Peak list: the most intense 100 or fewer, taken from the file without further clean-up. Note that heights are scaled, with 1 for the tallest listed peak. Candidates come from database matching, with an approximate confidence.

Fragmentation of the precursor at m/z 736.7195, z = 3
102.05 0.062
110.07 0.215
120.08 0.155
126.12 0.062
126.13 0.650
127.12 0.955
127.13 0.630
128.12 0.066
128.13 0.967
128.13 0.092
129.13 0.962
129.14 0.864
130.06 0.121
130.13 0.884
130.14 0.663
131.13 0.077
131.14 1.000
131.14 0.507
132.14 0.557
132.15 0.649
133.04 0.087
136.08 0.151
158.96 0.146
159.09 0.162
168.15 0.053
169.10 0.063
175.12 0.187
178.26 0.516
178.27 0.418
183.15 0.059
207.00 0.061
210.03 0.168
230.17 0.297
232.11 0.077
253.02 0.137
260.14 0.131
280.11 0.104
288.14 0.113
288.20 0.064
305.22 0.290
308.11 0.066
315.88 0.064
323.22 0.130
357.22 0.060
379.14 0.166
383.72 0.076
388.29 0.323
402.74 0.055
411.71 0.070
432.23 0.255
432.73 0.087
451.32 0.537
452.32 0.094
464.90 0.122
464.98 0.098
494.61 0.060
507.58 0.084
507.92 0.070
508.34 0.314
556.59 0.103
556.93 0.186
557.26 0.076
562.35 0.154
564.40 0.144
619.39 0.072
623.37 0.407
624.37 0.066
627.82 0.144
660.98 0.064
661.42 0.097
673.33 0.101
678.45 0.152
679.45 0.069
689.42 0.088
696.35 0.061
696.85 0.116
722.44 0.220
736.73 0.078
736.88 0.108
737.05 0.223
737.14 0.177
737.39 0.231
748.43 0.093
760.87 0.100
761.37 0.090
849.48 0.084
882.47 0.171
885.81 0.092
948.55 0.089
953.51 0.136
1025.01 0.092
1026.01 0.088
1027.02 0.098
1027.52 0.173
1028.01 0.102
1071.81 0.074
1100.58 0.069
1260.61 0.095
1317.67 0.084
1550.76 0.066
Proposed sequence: TWK[TMTpro]EVC[Carbamidomethyl]FAC[Carbamidomethyl]VDGK[TMTpro]
Match probability: 0.99
Modifications: a TMTpro tag on K3, carbamidomethylation on C6, carbamidomethylation on C9 and a TMTpro tag on K13; Elemental formula: C86[13C]14H156N20[15N]4O27S2; Calculated monoisotopic mass: 2207.1364 Da; Bonds covered: 10 of 12; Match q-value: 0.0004
Ions assigned:
ion	m/z
reporter	131.14
reporter	128.13
reporter	129.13
reporter	127.12
reporter	130.13
reporter	129.14
reporter	130.14
reporter	126.13
reporter	132.15
reporter	127.13
reporter	132.14
y1	451.32
reporter	131.14
y3	623.37
y2	508.34
whole tag	305.22
y4	722.44
y5	882.47
int. C[Carbamidomethyl]FA	379.14
W immonium	159.09
F immonium	120.08
y6	953.51
a2	260.14
b2	288.14
int. K[TMTpro]EV	661.42
y8	1260.61
y1 13C	452.32
reporter	128.13
b5	948.55
C(cam) immonium	133.04
b4	849.48
p+++	736.73
reporter	131.13
y7	1100.58
reporter	128.12
y3 13C	624.37
E immonium	102.05
reporter	126.12

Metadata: This one is from Mus musculus. Recorded for this sample: material: heart. The enzyme used for digestion was trypsin. Tandem mass spectra were obtained on Orbitrap Fusion Lumos by means of HCD fragmentation.